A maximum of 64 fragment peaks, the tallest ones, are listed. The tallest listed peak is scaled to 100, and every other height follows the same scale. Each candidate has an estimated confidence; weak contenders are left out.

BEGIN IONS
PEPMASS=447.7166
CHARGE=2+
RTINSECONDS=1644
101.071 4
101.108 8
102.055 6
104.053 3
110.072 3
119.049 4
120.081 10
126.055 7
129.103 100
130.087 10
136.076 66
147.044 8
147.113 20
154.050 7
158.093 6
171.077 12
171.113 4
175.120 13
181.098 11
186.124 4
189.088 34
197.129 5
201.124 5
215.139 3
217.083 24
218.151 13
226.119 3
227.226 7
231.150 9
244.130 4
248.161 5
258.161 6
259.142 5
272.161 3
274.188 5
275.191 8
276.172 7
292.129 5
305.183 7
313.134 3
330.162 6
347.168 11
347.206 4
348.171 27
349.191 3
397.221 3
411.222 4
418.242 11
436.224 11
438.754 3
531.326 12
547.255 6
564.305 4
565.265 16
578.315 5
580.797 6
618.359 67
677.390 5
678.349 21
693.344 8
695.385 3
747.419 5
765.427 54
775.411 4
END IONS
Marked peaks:
- 147.113: y1 +K
- 218.151: y2 +A
- 349.191: y3 +M
- 436.224: y4 +S
- 565.265: y5 +E
- 678.349: y6 +I
- 217.083: b2 +SE
- 129.103: y1-H2O
- 130.087: y1-NH3
- 201.124: y2-NH3
- 547.255: y5-H2O
- 189.088: a2
- 101.108: Imm-K
- 102.055: Imm-E
- 104.053: Imm-M
Proposed sequence: SEIESMAK [secure]
Formula: C36H63N9O15S
Precursor error: +2.5 ppm
Bond coverage: 6 of 7
Protein match: CAAX prenyl protease (zmpste24, Q802Z1)
Protein positions: 231-238
Probable second peptide in the scan: KFSLAATR (2+), giving y1 175.120, b2 276.172, y3 347.206, y4 418.242, y5 531.326, b6 618.359, y7 765.427

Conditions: The sample was sourced from Danio rerio. Digestion was done with trypsin. The peptide ions were fragmented by HCD.